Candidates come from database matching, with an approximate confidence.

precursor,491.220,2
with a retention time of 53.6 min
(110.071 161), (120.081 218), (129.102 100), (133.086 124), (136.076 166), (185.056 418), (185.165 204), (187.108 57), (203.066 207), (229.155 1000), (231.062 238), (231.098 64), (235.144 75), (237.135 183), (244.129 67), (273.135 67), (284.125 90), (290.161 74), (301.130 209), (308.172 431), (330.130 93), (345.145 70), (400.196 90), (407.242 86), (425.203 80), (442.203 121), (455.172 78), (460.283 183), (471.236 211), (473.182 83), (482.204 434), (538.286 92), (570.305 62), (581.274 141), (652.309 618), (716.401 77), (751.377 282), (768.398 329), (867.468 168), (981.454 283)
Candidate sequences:
#1 DDVAVHYY (prob. 0.99)
Molecular formula: C45H60N10O15
Theoretical neutral mass: 980.4240 Da
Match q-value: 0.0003
Protein: FERM domain-containing protein 6 (FRMD6, Q96NE9)
Residues: 227-234
Protein's organism: Homo sapiens
Order taken from the database: none
Fragment ions: 345.145 y2+; 482.204 y3+; 581.274 y4+; 652.309 y5+; 751.377 y6+; 231.062 b2+; 330.130 b3+; 203.066 a2+; 308.172 AVH internal; 400.196 VHY internal; 407.242 VAVH internal; 471.236 AVHY internal; 110.071 H immonium; 136.076 Y immonium

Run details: The biological material was derived from Homo sapiens. Recorded for this sample: material: primary tumor tissue (rectum); clinical group: rectum adenocarcinoma; extract: HLA class I peptides (W6/32 immunoprecipitation). The analysis was done without digesting the sample with a protease. What were the spectra measured on? Orbitrap Ascend.